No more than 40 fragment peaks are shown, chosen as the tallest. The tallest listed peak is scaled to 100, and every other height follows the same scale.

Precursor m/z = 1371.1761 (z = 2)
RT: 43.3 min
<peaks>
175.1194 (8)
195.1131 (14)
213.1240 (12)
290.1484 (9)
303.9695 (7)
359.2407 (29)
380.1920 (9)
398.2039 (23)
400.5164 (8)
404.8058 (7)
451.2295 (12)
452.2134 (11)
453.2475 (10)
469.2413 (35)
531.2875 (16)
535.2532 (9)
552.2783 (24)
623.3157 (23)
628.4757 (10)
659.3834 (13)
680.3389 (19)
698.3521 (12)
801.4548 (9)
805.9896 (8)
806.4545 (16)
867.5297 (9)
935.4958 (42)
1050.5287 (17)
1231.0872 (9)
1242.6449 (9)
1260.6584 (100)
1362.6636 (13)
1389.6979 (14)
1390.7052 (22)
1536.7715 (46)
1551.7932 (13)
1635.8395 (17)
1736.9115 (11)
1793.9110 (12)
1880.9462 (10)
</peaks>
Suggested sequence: (+42.01)-LGANATAGYSGTVFEPIDEFKGDIAR (0.85)
PTMs: acetylation on the N-terminus; Chemical formula: C122H185N31O41; From protein: Endonuclease I (Fjoh_4721, A5FAP8); Protein positions: 163-188; Protein's organism: Flavobacterium johnsoniae; Neutral mass: 2740.338 Da
What each peak is: y1 = 175.1194, b2-H2O = 195.1131, b2 = 213.1240, y3 = 359.2407, b4-H2O = 380.1920, b4 = 398.2039, b5-H2O = 451.2295, b5-NH3 = 452.2134, b5 = 469.2413, y5 = 531.2875, b6-H2O = 552.2783, b7-H2O = 623.3157, y6 = 659.3834, b8-H2O = 680.3389, b8 = 698.3521, y7 = 806.4545, y8 = 935.4958, y9 = 1050.5287, y11-H2O = 1242.6449, y11 = 1260.6584, precursor-NH3^2 = 1362.6636, y12 = 1389.6979, y12 13C = 1390.7052, y13 = 1536.7715, y14 = 1635.8395, y16 = 1793.9110, y17 = 1880.9462

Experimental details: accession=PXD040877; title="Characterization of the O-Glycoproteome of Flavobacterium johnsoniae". Material from Flavobacterium johnsoniae UW101 was analysed. Recorded for this sample: strain: UW101; extract: SDS-PAGE gel bands, trypsin digest. The peptides come from proteins digested with trypsin. The experiment used Orbitrap Fusion Lumos as its mass spectrometer.